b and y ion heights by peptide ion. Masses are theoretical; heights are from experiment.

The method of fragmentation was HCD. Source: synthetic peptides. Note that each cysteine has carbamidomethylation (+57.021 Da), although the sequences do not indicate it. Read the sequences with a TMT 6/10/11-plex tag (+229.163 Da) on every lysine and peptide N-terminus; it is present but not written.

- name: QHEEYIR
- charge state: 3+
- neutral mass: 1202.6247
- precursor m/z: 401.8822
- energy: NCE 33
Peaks
[175.119, 970] (y1)
[226.137, 50] (y3++)
[248.147, 630] (b2++)
[288.203, 300] (y2)
[312.669, 470] (b3++)
[358.229, 1000] (b1)
[377.190, 420] (b4++)
[423.709, 100] (y6++)
[451.266, 630] (y3)
[458.722, 60] (b5++)
[495.288, 650] (b2)
[580.309, 800] (y4)
[624.330, 60] (b3)
[709.352, 570] (y5)
[753.373, 60] (b4)

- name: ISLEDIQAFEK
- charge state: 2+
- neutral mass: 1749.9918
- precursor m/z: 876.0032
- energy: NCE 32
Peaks
[343.254, 583] (b1)
[376.276, 583] (y1)
[430.286, 333] (b2)
[505.318, 250] (y2)
[543.370, 250] (b3)
[652.387, 333] (y3)
[672.413, 250] (b4)
[723.424, 417] (y4)
[787.440, 1000] (b5)
[851.482, 333] (y5)
[900.524, 250] (b6)
[964.567, 500] (y6)
[1028.583, 250] (b7)
[1079.593, 167] (y7)
[1099.620, 167] (b8)
[1208.636, 167] (y8)
[1246.688, 83] (b9)
[1321.720, 83] (y9)
[1375.731, 83] (b10)
[1408.752, 333] (y10)

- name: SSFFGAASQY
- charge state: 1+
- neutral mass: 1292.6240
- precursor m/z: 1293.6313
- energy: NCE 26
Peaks
[310.140, 20] (y2)
[317.202, 70] (b1)
[397.172, 20] (y3)
[404.234, 110] (b2)
[551.303, 310] (b3)
[596.267, 20] (y6)
[698.371, 560] (b4)
[743.336, 60] (y7)
[755.393, 360] (b5)
[826.430, 850] (b6)
[890.404, 30] (y8)
[897.467, 1000] (b7)
[977.436, 30] (y9)
[984.499, 590] (b8)
[1112.557, 700] (b9)

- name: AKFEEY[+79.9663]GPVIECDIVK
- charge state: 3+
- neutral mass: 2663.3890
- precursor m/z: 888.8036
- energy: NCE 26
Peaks
[329.736, 50] (b2++)
[376.276, 450] (y1)
[403.270, 70] (b3++)
[432.247, 40] (y5++)
[467.792, 210] (b4++)
[475.344, 390] (y2)
[532.313, 110] (b5++)
[553.310, 30] (y7++)
[588.428, 290] (y3)
[651.370, 130] (y9++)
[653.828, 130] (b6++)
[679.881, 50] (y10++)
[682.339, 230] (b7++)
[703.455, 180] (y4)
[730.865, 130] (b8++)
[780.399, 1000] (b9++)
[836.941, 720] (b10++)
[863.486, 340] (y5)
[901.463, 570] (b11++)
[934.576, 30] (b4)
[981.478, 130] (b12++)
[992.528, 500] (y6)
[1038.991, 300] (b13++)
[1063.619, 30] (b5)
[1095.533, 170] (b14++)
[1105.612, 320] (y7)
[1145.068, 140] (b15++)
[1204.681, 30] (y8)
[1306.648, 50] (b6)
[1358.755, 30] (y10)
[1363.670, 70] (b7)
[1559.791, 40] (b9)

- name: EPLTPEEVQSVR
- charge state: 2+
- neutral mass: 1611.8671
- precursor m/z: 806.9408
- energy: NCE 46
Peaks
[175.119, 730] (y1)
[274.187, 140] (y2)
[359.213, 1000] (b1)
[361.219, 140] (y3)
[456.266, 290] (b2)
[472.246, 130] (y8++)
[489.278, 80] (y4)
[569.350, 280] (b3)
[588.346, 250] (y5)
[670.397, 360] (b4)
[717.389, 170] (y6)
[846.432, 60] (y7)
[896.493, 80] (b6)
[943.484, 200] (y8)
[1025.535, 70] (b7)
[1044.532, 30] (y9)
[1157.616, 30] (y10)
[1254.669, 120] (y11)
[1438.763, 10] (b11)

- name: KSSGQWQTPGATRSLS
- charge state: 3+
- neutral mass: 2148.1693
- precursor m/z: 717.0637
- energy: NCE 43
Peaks
[106.050, 20] (y1)
[219.134, 20] (y2)
[294.218, 60] (b1++)
[337.734, 70] (b2++)
[381.250, 130] (b3++)
[394.717, 80] (y8++)
[409.760, 220] (b4++)
[445.241, 60] (y9++)
[462.267, 60] (y4)
[473.790, 1000] (b5++)
[563.315, 60] (y5)
[566.829, 340] (b6++)
[587.428, 140] (b1)
[630.859, 380] (b7++)
[634.352, 80] (y6)
[674.460, 40] (b2)
[681.383, 100] (b8++)
[691.373, 260] (y7)
[758.420, 40] (b10++)
[761.492, 60] (b3)
[788.426, 780] (y8)
[818.514, 100] (b4)
[844.462, 10] (b12++)
[889.474, 170] (y9)
[946.572, 270] (b5)
[1017.532, 100] (y10)
[1132.651, 60] (b6)
[1203.612, 50] (y11)
[1260.710, 20] (b7)
[1562.756, 10] (y15)

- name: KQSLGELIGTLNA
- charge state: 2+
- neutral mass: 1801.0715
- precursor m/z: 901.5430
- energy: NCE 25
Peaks
[204.098, 90] (y2)
[317.182, 80] (y3)
[475.251, 60] (y5)
[551.337, 90] (b6++)
[588.335, 110] (y6)
[607.879, 250] (b7++)
[664.421, 720] (b8++)
[692.932, 300] (b9++)
[743.456, 900] (b10++)
[799.998, 860] (b11++)
[857.019, 1000] (b12++)
[1101.667, 80] (b6)
[1214.751, 110] (b7)
[1327.835, 200] (b8)
[1485.904, 60] (b10)

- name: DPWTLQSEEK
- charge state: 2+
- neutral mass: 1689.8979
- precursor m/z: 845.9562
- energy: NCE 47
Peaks
[345.197, 1000] (b1)
[376.276, 200] (y1)
[442.250, 110] (b2)
[505.318, 90] (y2)
[628.329, 70] (b3)
[634.361, 30] (y3)
[721.393, 70] (y4)
[729.377, 50] (b4)
[842.461, 20] (b5)
[849.452, 20] (y5)
[962.536, 10] (y6)

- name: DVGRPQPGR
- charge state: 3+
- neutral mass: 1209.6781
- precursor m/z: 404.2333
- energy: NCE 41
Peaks
[165.100, 40] (y3++)
[175.119, 460] (y1)
[232.140, 80] (y2)
[277.656, 70] (y5++)
[329.193, 1000] (y3)
[345.197, 630] (b1)
[377.724, 40] (b5++)
[384.217, 70] (y7++)
[433.751, 660] (y8++)
[441.753, 140] (b6++)
[444.266, 280] (b2)
[457.252, 80] (y4)
[501.287, 250] (b3)
[518.790, 80] (b8++)
[554.305, 810] (y5)
[710.406, 60] (y6)

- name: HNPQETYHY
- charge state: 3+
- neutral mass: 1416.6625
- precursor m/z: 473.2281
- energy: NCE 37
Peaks
[182.081, 240] (y1)
[184.118, 70] (b1++)
[241.140, 290] (b2++)
[289.666, 90] (b3++)
[319.140, 460] (y2)
[353.695, 110] (b4++)
[367.229, 780] (b1)
[418.217, 140] (b5++)
[469.206, 70] (y7++)
[481.272, 1000] (b2)
[482.203, 50] (y3)
[583.251, 100] (y4)
[712.294, 90] (y5)
[840.352, 80] (y6)